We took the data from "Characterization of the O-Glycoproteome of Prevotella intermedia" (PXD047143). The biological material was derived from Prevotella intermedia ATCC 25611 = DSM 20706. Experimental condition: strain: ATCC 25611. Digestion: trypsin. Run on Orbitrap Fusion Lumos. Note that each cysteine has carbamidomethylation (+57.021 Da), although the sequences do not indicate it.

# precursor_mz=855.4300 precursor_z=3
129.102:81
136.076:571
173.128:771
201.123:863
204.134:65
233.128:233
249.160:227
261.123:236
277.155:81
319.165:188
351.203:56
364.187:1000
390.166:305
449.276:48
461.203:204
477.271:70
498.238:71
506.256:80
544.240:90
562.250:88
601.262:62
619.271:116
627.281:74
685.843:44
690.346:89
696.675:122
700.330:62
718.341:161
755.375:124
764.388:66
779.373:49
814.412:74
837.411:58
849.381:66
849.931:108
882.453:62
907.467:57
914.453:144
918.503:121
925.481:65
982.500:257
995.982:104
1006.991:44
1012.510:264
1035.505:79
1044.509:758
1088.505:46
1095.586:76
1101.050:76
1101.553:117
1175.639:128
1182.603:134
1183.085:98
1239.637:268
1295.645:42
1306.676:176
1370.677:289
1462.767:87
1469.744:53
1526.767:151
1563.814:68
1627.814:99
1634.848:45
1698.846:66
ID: TVYLPYEATGVMGSIGGIKEM[Oxidation]FKG [confident, 99%]
Calculated monoisotopic mass: 2563.2702 Da | Mass error: -0.8 ppm | Intensity explained: 85% | Bonds covered: 19 of 23 | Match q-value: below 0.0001 | Stretches of unproven order: T1-V2, G13-S14, G17-I18, K23-G24
Fragment assignments: 364.187 b3; 201.123 b2; 173.128 a2; 1044.509 y20²⁺; 136.076 Y immonium; 390.166 internal PYE; 1370.677 y13; 1239.637 y12; 1012.510 y20-CH4SO²⁺; 982.500 y9; 261.123 internal PY; 233.128 internal PY-CO; 249.160 internal YL-CO; 461.203 internal PYEA; 1306.676 y13-CH4SO; 1526.767 y15; 914.453 y18²⁺; 1175.639 y12-CH4SO; 755.375 y6; 918.503 y9-CH4SO; 1101.553 y21²⁺ iso1; 619.271 internal PYEATG; 849.931 y17²⁺; 995.982 y19²⁺; 1627.814 y16; 562.250 internal PYEAT; 1462.767 y15-CH4SO; 277.155 internal YL; 1035.505 y20-H2O²⁺; 1095.586 y10; 1101.050 y21²⁺; 627.281 y5; 814.412 y16²⁺; 498.238 y4; 477.271 b4; 1563.814 y16-CH4SO; 1698.846 y17; 925.481 y8; 204.134 y2; 882.453 y18-CH4SO²⁺; 907.467 y8-H2O; 351.203 y3; 1469.744 y14; 449.276 a4; 1634.848 y17-CH4SO; 685.843 y13²⁺